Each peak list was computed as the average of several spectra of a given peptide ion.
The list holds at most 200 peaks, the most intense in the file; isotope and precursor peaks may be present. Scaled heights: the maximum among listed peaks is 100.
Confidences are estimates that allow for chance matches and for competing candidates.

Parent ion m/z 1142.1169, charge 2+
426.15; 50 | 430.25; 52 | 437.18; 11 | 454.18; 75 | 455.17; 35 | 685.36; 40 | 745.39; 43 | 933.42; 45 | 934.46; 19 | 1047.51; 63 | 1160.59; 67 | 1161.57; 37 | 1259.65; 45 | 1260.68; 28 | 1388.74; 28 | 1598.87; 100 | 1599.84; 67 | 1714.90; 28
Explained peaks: y_4 (430.25); y_7 (745.39); y_9 (933.42); y_10 (1047.51); y_11 (1160.59); y_12 (1259.65); y_13 (1388.74); y_15 (1598.87); b_7 (685.36); b_5-NH3 (454.18); y_9 M+1 (934.46); y_11 M+1 (1161.57); y_12 M+1 (1260.68); y_15 M+1 (1599.84)
Proposed sequence: SLGNVVDPLEVINGMSLDGLLK - fairly confident
Formula: C100H171N25O33S | Share of listed intensity explained: 85% | Cleavages seen: 8 of 21 | Stretches of unproven order: S1-D7, P8-L9, G14-M15, S16-D18, G19-K22

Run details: This one is from Zea mays. Method used for fragmentation: HCD. The fragment scans are low resolution (about ±0.5 m/z).